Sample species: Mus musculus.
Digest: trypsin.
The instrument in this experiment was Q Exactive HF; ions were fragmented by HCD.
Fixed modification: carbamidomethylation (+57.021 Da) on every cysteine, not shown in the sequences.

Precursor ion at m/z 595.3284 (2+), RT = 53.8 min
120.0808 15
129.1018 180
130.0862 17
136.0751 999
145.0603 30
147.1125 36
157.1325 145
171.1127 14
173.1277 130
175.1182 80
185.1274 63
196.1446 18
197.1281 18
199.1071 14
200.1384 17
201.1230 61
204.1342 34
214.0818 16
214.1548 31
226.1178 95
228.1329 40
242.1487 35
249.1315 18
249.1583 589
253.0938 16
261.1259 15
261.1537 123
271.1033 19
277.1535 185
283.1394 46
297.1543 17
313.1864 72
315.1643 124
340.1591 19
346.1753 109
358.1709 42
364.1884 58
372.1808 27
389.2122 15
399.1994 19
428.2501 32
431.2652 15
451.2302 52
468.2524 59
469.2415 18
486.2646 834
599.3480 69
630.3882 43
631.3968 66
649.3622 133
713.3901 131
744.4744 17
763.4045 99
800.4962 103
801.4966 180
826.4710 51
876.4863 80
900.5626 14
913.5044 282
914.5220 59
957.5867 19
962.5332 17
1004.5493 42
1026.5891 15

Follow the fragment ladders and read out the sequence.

The uncharged mass of the precursor at m/z 595.3284 (2+) is 1188.642 Da.

y ladder from the C-terminus, baseline water + proton = 19.018:
y1 147.1125: +128.0947 = K
y2 204.1342: +57.0217 = G
y3 261.1537: +57.0195 = G
y4 389.2122: +128.0585 = Q
y5 486.2646: +97.0524 = P
y6 599.3480: +113.0834 = L/I
y7 713.3901: +114.0421 = N
y8 826.4710: +113.0809 = L/I
y9 913.5044: +87.0334 = S
y10 1026.5891: +113.0847 = L/I
Final y -> MH+: 163.06 = Y

b-ion series, N-terminus onward, starting at 1.007 (a proton):
b2 277.1535: +276.1462 = possibly L/I + Y (order not shown)
b3 364.1884: +87.0349 = S

With a calculated mass of 1188.650 Da, YLSINIPQGGK is the matched peptide. Note that the steps do not separate L from I.

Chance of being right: 99%
Identified fragments: {"y1-H2O": 129.10, "y1-NH3": 130.09, "Imm-Y": 136.08, "y1": 147.11, "int LS-CO": 173.13, "int IN-CO": 200.14, "int LS": 201.12, "y2": 204.13, "int PQ": 226.12, "int IN": 228.13, "a2": 249.16, "y3": 261.15, "b2": 277.15, "int PQG": 283.14, "int SIN-H2O": 297.15, "int SIN": 315.16, "int PQGG": 340.16, "b3-H2O": 346.18, "b3": 364.19, "y4": 389.21, "int LSIN": 428.25, "y5-NH3": 469.24, "y5": 486.26, "y6": 599.35, "y7": 713.39, "y8": 826.47, "y9": 913.50, "y10": 1026.59}